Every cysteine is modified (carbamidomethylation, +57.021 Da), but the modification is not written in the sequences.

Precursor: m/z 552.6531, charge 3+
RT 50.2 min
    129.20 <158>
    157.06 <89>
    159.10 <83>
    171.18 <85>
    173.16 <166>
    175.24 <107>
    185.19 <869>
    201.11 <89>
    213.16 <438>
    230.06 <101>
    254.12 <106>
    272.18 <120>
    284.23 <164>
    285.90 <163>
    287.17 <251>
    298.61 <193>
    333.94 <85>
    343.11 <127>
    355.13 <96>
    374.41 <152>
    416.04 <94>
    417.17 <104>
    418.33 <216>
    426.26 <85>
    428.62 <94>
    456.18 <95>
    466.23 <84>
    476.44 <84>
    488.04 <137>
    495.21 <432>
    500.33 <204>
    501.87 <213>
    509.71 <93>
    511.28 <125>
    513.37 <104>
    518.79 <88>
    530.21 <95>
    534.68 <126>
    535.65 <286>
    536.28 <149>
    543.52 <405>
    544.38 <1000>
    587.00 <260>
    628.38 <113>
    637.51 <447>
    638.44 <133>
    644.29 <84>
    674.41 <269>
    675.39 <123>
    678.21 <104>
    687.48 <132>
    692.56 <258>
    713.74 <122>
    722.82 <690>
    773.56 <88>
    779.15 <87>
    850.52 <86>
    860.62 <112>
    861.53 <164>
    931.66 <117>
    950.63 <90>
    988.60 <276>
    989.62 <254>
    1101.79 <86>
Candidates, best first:
1) VLAVTALGASVGQAKDR, 0.99
Modifications: none
Molecular formula: C71H126N22O23
Calculated mass: 1654.9366 Da
Mass error: +0.5 ppm
Protein match: Phosphoribosylamine--glycine ligase (purD, A0AAX3WDQ7)
Location: 386-402
Taxon: Methylorubrum extorquens
Observed mass: 1654.937 Da
Residues the ladder does not order: A6-L7, G12-A14, K15-D16
Assigned peaks: 175.24 is y1; 418.33 is y3; 674.41 is y6; 773.56 is y7; 860.62 is y8; 931.66 is y9; 988.60 is y10; 495.21 is y10++; 587.00 is y12++; 637.51 is y13++; 722.82 is y15++; 779.15 is y16++; 213.16 is b2; 284.23 is b3; 272.18 is y2-H2O; 185.19 is a2; 675.39 is y6 iso1

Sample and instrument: The sample is from Methylorubrum extorquens PA1. The sample: strain: PA1; material: bacterial cells; setting: in planta (Arabidopsis thaliana phyllosphere). Enzyme used for proteolysis: trypsin. The instrument was Orbitrap Fusion, and the fragmentation method was HCD. Fragment masses are of low resolution, good to about 0.5 m/z.